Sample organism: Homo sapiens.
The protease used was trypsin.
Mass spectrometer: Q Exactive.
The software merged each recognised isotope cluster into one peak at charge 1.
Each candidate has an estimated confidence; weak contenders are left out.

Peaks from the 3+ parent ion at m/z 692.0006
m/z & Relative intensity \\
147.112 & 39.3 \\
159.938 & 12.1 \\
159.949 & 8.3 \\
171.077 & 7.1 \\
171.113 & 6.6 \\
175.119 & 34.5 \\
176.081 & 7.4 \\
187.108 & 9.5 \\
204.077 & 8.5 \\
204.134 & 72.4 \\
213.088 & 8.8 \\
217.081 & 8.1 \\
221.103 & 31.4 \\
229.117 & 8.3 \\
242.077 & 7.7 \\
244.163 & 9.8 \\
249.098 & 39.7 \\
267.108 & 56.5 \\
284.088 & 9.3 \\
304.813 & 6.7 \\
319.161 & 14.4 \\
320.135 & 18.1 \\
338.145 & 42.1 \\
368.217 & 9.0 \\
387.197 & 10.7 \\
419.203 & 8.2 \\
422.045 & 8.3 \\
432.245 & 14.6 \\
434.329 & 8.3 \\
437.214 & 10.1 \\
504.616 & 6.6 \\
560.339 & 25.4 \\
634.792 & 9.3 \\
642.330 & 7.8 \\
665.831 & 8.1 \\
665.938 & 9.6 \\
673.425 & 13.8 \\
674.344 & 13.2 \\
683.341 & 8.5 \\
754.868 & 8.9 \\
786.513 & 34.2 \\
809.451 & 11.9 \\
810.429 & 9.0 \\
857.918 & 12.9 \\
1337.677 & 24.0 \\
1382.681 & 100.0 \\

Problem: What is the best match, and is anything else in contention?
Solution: EHAVEGDC(cam)DFQLLKLDGK, firm, 99%

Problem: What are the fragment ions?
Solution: 204.134 = y2; 267.108 = b2; 338.145 = b3; 249.098 = b2-H2O; 147.112 = y1; 786.513 = y7; 560.339 = y5; 320.135 = b3-H2O; 432.245 = y4; 319.161 = y3; 673.425 = y6; 437.214 = b4; 187.108 = y2-NH3; 754.868 = y13 2+; 229.117 = internal VE; 419.203 = b4-H2O; 171.113 = internal AV

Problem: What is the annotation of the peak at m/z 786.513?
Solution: For m/z 786.513, the assignment is y7: the last 7 residues (LLKLDGK), charge 1+.